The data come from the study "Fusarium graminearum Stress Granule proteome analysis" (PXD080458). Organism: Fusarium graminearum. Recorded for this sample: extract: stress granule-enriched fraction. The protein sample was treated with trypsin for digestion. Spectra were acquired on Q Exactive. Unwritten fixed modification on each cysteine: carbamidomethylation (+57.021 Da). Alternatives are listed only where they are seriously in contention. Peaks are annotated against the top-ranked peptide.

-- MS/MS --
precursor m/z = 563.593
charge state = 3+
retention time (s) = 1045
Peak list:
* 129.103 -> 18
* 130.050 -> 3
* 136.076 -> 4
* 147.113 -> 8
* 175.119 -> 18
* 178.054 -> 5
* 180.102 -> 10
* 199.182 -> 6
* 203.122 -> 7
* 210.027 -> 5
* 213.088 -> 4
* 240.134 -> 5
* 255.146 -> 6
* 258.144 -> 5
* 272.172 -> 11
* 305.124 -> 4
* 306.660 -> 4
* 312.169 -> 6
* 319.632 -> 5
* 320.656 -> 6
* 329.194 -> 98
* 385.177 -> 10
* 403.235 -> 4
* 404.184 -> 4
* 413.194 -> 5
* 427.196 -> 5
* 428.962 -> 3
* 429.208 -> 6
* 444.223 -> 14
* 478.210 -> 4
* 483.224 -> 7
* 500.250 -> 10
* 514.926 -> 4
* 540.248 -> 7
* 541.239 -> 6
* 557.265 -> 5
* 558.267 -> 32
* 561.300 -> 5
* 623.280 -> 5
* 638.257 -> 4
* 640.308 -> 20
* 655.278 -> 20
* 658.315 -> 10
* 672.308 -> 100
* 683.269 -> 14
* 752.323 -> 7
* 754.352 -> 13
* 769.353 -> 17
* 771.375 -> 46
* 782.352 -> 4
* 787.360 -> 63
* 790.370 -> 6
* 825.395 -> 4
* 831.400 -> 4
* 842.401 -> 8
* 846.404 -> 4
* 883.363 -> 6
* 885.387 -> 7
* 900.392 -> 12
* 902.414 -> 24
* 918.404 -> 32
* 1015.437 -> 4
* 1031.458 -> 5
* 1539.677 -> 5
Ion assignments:
- y1, 175.12
- y2, 272.17
- y3, 329.19
- y4, 444.22
- y5, 558.27
- y6, 672.31
- y7, 771.38
- y8, 902.41
- y9, 1031.46
- b2, 258.14
- b4, 429.21
- b5, 500.25
- b6, 557.27
- b7, 658.32
- b8, 787.36
- b9, 918.40
- b12^2, 623.28
- y2-NH3, 255.15
- y3-NH3, 312.17
- y4-NH3, 427.20
- y5-NH3, 541.24
- y6-NH3, 655.28
- y7-NH3, 754.35
- y8-NH3, 885.39
- b2-H2O, 240.13
- b5-NH3, 483.22
- b6-NH3, 540.25
- b7-H2O, 640.31
- b7-H2O^2, 320.66
- b8-H2O, 769.35
- b8-H2O^2, 385.18
- b9-H2O, 900.39
Call: KEGNAGTEMVNNDGPR
Certainty: confident
Lower-ranked matches: none
Chemical formula: C66H109N23O27S
Calculated monoisotopic mass: 1687.7584 Da
Share of listed intensity explained: 78%
Backbone bonds with an ion: 13 of 15
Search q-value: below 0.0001
Protein: Phytanoyl-CoA dioxygenase domain-containing protein 1 (FUG_LOCUS35034, A0A2H3G328)
Location: 209-224
Organism: Gibberella zeae